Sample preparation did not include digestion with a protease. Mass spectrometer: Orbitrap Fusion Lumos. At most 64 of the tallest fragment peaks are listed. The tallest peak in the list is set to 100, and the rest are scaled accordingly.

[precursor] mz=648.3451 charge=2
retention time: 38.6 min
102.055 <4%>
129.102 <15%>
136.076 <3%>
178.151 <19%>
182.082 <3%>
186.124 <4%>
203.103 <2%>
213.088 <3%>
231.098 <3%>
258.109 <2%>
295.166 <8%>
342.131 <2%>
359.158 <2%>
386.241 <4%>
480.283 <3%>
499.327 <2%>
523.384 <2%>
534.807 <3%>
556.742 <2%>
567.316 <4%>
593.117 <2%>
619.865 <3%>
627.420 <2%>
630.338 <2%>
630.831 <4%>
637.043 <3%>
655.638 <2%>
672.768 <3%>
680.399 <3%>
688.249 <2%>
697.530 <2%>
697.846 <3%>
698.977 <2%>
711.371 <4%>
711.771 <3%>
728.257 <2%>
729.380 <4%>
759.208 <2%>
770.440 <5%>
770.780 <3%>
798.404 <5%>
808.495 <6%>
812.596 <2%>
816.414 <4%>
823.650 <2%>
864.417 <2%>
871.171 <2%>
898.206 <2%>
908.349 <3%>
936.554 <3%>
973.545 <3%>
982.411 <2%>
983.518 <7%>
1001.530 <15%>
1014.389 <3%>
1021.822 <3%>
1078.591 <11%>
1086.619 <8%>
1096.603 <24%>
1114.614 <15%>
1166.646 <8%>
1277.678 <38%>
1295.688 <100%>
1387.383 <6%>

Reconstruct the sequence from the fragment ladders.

Precursor m/z 648.3451 at 2+ works out to 1294.676 Da neutral mass.

The y-ion series, read from the C-terminus, with a start of 19.018 (water plus a proton):
y1 182.082: +163.064 = Y
y2 295.166: +113.084 = L/I
y4 480.283: +185.117 = maybe G + K; order not shown
y5 567.316: +87.033 = S
y6 680.399: +113.083 = L/I
y7 808.495: +128.096 = K
y8 936.554: +128.059 = Q
y10 1166.646: +230.092 = maybe E + T, or M + V; order not shown
What is left from the last y ion to MH+: 129.04 = E

With a proton (1.007) as the starting point, the b ladder from the N-terminus reads:
b2 231.098: +230.091 = maybe E + T, or M + V; order not shown
b(n) 729.380: +498.282 = a gap, not read here
b(n) 816.414: +87.034 = S
b(n) 1001.530: +185.116 = maybe G + K; order not shown
b(n) 1114.614: +113.084 = L/I
Gap from the last b ion to MH+ - H2O: 163.06 = Y

The complement of y 1166.646 lies 101.05 from b 231.098: T
The complement of y 936.554 lies 129.04 from b 231.098: E

These steps get as far as ETEQKLS<185.116>LY, leaving the gaps open. L stands for leucine or isoleucine, which have the same mass.

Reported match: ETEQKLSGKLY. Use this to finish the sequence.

185.116 = GK (calculated 185.116)
The whole peptide comes to 1294.677 Da, against 1294.676 measured.

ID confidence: 99%
Peak assignments: 102.06 (a(1)); 136.08 (immonium Y); 182.08 (y(1)); 203.10 (a(2)); 213.09 (b(2)-H2O); 231.10 (b(2)); 295.17 (y(2)); 342.13 (b(3)-H2O); 359.16 (int. TEQ); 386.24 (int. KLSG); 480.28 (y(4)); 567.32 (y(5)); 680.40 (y(6)); 711.37 (b(6)-H2O); 729.38 (b(6)); 798.40 (b(7)-H2O); 808.50 (y(7)); 816.41 (b(7)); 936.55 (y(8)); 983.52 (b(9)-H2O); 1001.53 (b(9)); 1086.62 (a(10)); 1096.60 (b(10)-H2O); 1114.61 (b(10)); 1166.65 (y(10)); 1295.69 (precursor)